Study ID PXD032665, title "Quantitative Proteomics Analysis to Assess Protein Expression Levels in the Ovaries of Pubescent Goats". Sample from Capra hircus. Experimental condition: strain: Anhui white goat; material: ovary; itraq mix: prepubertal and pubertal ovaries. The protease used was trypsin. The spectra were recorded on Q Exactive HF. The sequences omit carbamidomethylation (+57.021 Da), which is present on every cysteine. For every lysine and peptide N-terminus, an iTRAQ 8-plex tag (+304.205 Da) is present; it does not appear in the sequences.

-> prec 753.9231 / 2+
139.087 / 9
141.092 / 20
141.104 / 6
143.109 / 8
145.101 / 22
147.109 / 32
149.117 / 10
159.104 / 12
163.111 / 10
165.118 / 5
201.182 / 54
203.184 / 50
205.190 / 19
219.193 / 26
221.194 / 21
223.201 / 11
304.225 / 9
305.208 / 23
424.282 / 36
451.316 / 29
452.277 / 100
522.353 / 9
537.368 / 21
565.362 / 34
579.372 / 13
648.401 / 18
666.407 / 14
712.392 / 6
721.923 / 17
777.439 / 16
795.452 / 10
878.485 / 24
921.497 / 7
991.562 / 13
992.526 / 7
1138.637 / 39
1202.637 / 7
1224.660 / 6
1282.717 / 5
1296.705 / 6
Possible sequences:
* FIM(ox)ESGAK [0.99]
PTMs: oxidation on M3 | Mass error: -3.8 ppm | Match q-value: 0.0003 | Organism: Capra hircus | Measured neutral mass: 1505.832 Da | Order taken from the database: none
Fragment matches: 452.277: b1, 424.282: a1, 565.362: b2, 451.316: y1, 878.485: y6-CH4SO, 537.368: a2, 648.401: y4-H2O, 721.923: p-CH4SO++, 777.439: y5-H2O, 666.407: y4, 579.372: y3, 991.562: y7-CH4SO, 795.452: y5, 522.353: y2, 921.497: b6-CH4SO, 992.526: b7-CH4SO, 712.392: b3